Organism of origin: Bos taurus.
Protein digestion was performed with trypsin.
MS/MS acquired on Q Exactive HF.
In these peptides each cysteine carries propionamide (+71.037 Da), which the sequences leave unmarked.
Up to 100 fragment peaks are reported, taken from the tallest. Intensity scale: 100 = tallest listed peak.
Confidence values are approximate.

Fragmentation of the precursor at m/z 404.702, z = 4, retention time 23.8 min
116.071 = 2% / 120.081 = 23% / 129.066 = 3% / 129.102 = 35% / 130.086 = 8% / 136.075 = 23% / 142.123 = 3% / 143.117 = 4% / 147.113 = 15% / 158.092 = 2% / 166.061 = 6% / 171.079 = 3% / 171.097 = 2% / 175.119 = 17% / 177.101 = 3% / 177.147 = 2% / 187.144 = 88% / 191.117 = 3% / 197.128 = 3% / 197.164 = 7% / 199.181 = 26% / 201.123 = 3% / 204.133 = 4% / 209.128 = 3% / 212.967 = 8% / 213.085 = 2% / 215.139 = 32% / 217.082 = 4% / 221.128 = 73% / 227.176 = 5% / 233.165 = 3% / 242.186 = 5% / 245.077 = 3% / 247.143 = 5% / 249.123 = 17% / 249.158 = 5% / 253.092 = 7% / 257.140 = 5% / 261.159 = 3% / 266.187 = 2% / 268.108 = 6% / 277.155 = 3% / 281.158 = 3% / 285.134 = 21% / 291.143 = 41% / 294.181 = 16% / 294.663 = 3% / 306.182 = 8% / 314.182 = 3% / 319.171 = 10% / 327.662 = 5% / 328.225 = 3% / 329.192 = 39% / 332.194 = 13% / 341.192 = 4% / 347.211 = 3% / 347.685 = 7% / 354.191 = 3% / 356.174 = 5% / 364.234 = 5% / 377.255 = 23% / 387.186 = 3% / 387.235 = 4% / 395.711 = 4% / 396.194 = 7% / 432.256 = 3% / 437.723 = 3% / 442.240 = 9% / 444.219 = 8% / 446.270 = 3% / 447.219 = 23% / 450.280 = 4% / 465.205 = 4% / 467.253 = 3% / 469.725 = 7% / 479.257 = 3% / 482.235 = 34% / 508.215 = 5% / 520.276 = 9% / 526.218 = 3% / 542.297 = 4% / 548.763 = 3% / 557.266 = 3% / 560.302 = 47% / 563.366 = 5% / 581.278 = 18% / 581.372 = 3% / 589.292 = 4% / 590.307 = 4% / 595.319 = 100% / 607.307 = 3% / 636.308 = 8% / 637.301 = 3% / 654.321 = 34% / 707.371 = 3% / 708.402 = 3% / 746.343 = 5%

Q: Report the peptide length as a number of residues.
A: 14 residues.

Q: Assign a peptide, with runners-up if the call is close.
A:
1) KLYDSAFHPDTGHK: high, 99%

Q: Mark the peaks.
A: 120.081 (immonium F); 129.102 (y1-H2O); 130.086 (y1-NH3); 136.075 (immonium Y); 147.113 (y1); 171.097 (y3^2); 242.186 (b2); 327.662 (y6^2); 341.192 (y3); 377.255 (a3); 387.186 (y7-H2O^2); 387.235 (b3-H2O); 396.194 (y7^2); 442.240 (y4); 469.725 (y8^2); 520.276 (b4); 548.763 (y10^2); 557.266 (y5); 589.292 (b5-H2O); 607.307 (b5); 636.308 (y6-H2O); 654.321 (y6)

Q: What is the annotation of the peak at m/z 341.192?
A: The identity of the m/z 341.192 peak is y3: the last 3 residues (GHK), charge 1+.